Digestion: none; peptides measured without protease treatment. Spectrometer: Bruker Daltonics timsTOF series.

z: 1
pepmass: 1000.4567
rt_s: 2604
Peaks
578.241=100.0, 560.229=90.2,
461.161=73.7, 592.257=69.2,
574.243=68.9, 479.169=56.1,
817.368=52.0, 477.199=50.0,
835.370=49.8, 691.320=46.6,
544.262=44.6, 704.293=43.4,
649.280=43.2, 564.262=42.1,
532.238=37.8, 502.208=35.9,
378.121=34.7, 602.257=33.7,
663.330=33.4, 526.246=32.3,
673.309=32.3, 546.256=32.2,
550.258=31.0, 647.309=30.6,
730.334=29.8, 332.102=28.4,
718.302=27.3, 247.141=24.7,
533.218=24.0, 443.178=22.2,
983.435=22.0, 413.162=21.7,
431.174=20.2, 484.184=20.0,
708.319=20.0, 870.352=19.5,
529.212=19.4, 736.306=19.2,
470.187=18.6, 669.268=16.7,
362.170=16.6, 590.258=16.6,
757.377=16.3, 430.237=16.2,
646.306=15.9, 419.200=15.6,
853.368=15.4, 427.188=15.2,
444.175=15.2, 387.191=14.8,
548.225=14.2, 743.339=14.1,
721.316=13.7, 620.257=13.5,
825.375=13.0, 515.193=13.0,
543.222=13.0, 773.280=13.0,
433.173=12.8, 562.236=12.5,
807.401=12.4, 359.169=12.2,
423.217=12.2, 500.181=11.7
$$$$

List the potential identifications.
VFDDTLGSF
Confidence: firm
Alternative assignments: nothing close

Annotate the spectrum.
| m/z | ion |
|---|---|
| 578.24 | b5 |
| 560.23 | b5-H2O |
| 479.17 | int. FDDT |
| 817.37 | b8-H2O |
| 477.20 | b4 |
| 835.37 | b8 |
| 691.32 | b6 |
| 378.12 | int. FDD |
| 663.33 | a6 |
| 673.31 | b6-H2O |
| 730.33 | b7-H2O |
| 332.10 | int. DDT |
| 247.14 | b2 |
| 983.44 | p-NH3 |
| 736.31 | y7-H2O |
| 362.17 | b3 |
| 423.22 | y4 |